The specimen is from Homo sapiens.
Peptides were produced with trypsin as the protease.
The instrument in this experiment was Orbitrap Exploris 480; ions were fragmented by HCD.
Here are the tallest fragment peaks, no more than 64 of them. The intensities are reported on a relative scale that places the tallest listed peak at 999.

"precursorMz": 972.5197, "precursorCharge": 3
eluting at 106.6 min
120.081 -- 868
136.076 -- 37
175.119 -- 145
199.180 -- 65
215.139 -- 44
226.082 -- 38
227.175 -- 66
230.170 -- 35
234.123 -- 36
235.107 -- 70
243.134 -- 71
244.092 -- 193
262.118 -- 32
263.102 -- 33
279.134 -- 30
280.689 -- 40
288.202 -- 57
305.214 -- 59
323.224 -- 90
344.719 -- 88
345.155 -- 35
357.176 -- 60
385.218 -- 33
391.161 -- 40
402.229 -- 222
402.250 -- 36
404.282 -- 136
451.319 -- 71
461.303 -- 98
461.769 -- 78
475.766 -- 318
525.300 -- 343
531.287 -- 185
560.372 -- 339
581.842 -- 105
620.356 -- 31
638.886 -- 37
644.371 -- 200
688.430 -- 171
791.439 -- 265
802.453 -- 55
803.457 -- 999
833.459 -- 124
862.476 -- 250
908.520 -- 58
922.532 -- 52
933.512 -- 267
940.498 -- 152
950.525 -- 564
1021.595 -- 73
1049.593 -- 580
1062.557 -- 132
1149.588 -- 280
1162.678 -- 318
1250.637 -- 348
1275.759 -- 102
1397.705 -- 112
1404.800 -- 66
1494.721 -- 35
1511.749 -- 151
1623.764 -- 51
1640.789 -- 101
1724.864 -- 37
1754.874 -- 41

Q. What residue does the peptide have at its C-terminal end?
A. R (arginine).

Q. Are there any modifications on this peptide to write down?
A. Yes, report a TMTpro tag on the N-terminus.

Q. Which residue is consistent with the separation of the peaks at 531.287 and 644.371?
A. The residue mass of leucine or isoleucine (L/I) is 113.084, which matches the gap of 113.084.

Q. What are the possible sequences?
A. (+304.21)-VGVQDFVLLENFTSEAAFIENLR
Match probability: 0.99

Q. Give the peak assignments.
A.
120.081 → imm. F
175.119 → y1+
199.180 → int(LL-CO)
215.139 → int(LE-CO)
227.175 → int(LL)
234.123 → int(NF-CO)
235.107 → int(DF-CO)
243.134 → int(LE)
244.092 → int(QD)
262.118 → int(NF)
263.102 → int(DF)
288.202 → y2+
305.214 → whole tag
357.176 → int(LEN)
385.218 → y3-NH3+
391.161 → int(QDF)
404.282 → b1+
461.303 → b2+
531.287 → y4+
560.372 → b3+
644.371 → y5+
688.430 → b4+
791.439 → y6+
803.457 → b5+
862.476 → y7+
922.532 → a6+
933.512 → y8+
950.525 → b6+
1021.595 → a7+
1049.593 → b7+
1062.557 → y9+
1149.588 → y10+
1162.678 → b8+
1250.637 → y11+
1275.759 → b9+
1397.705 → y12+
1404.800 → b10+
1494.721 → y13-NH3+
1511.749 → y13+
1623.764 → y14-NH3+
1640.789 → y14+

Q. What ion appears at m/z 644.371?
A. m/z 644.371 is y5+: the last 5 residues (IENLR), charge 1+.

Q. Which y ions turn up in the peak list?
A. y1, y2, y4, y5, y6, y7, y8, y9, y10, y11, y12, y13 and y14.